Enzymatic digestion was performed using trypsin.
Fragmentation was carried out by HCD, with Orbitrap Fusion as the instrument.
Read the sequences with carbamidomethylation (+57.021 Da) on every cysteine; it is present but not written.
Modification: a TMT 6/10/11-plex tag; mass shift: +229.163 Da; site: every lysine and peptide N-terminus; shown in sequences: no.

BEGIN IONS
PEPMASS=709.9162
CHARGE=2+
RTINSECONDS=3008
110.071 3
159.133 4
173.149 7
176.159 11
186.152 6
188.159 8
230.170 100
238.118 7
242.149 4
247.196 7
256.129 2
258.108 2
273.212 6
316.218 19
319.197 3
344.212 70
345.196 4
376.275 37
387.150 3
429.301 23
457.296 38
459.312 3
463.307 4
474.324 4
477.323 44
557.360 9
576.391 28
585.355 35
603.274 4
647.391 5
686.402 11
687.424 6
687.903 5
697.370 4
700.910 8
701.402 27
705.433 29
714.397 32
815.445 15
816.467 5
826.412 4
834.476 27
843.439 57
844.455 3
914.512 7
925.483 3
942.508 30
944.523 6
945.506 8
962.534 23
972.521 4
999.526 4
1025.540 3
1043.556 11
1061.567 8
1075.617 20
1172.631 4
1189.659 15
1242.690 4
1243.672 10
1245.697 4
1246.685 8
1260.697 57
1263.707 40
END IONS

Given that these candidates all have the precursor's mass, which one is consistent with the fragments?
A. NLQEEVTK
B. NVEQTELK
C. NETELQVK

NLQEEVTK (A).

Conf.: secure, 99%
Ion assignments: y1 = 376.275, y2 = 477.323, y3 = 576.391, y4 = 705.433, y5 = 834.476, y6 = 962.534, y7 = 1075.617, b1 = 344.212, b2 = 457.296, b3 = 585.355, b4 = 714.397, b5 = 843.439, b6 = 942.508, b7 = 1043.556, y2-H2O = 459.312, y4-H2O = 687.424, y5-H2O = 816.467, y6-H2O = 944.523, y6-NH3 = 945.506, b4-NH3 = 697.370, b5-NH3 = 826.412, b6-NH3 = 925.483, b7-H2O = 1025.540, a1 = 316.218, a2 = 429.301, a3 = 557.360, a4 = 686.402, a5 = 815.445, a6 = 914.512, p-H2O^2 = 700.910, p-NH3^2 = 701.402, int. LQ = 242.149, int. QE = 258.108, int. QEE = 387.150, intact tag = 230.170